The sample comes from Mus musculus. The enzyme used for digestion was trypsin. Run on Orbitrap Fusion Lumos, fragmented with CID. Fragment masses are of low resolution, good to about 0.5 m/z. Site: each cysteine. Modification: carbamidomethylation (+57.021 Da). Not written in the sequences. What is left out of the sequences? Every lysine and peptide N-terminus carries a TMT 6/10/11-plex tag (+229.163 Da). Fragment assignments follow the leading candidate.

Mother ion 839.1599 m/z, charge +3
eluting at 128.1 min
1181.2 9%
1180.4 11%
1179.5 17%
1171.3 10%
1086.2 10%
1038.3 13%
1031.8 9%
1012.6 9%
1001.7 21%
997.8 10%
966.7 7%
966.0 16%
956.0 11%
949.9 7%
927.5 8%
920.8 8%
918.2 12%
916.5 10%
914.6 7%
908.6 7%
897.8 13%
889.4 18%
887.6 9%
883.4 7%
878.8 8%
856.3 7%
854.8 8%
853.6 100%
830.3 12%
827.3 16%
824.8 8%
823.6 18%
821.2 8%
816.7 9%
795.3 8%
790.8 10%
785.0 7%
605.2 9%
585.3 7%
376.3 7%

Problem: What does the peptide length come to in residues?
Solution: The peptide is 21 residues long.

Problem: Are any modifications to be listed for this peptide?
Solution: The answer is no.

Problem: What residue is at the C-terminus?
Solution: Arginine, symbol R.

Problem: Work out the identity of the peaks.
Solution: [(585.3, "y5"), (605.2, "b3"), (856.3, "y8"), (889.4, "b7"), (916.5, "b15^2"), (920.8, "y17^2"), (956.0, "y18^2"), (966.0, "b16^2"), (1001.7, "b17^2"), (1012.6, "y19^2"), (1031.8, "b9"), (1086.2, "y20^2"), (1171.3, "b20^2")]

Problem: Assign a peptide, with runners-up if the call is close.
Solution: DFLAGGVAAAISKTAVAPIER
Certainty: 0.95

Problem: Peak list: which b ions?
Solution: b3, b7, b9, b15, b16, b17 and b20.

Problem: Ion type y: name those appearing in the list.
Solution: y5, y8, y17, y18, y19 and y20.

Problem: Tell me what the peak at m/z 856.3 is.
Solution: m/z 856.3 is identified as y8, representing the last 8 residues (TAVAPIER), charge 1+.

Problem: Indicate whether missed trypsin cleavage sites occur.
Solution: Number missed: 1, directly after K13.